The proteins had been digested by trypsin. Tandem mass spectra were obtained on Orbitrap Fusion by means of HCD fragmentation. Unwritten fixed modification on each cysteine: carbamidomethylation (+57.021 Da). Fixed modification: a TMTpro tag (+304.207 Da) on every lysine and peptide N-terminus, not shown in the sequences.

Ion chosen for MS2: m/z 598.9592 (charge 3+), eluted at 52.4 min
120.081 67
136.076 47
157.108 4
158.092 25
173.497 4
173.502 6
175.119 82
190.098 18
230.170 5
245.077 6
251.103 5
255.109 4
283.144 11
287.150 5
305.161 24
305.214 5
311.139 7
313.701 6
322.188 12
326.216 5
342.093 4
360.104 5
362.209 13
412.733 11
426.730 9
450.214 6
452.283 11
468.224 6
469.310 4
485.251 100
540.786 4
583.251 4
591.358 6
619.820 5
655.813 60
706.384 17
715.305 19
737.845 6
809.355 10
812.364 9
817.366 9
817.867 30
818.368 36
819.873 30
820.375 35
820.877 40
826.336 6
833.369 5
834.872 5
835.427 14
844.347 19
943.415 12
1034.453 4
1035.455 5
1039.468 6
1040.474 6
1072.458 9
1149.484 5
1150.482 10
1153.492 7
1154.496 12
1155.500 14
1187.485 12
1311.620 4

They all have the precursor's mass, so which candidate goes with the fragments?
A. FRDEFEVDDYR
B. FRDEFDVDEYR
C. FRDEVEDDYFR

(C)

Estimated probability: 99%
Assigned peaks:
120.08,F immonium
136.08,Y immonium
157.11,y1-H2O
158.09,y1-NH3
175.12,y1
245.08,internal-DE
283.14,internal-YF-CO
305.16,y2-NH3
305.21,tag ion
311.14,internal-YF
322.19,y2
342.09,internal-EDD-H2O
360.10,internal-EDD
362.21,b3++
426.73,b4++
452.28,b1
468.22,y3-NH3
485.25,y3
540.79,b6++
583.25,y4-NH3
591.36,b2-NH3
655.81,b8++
706.38,b3-NH3
715.31,y5
826.34,y6-H2O
835.43,b4-NH3
844.35,y6
943.42,y7
1072.46,y8
1187.49,y9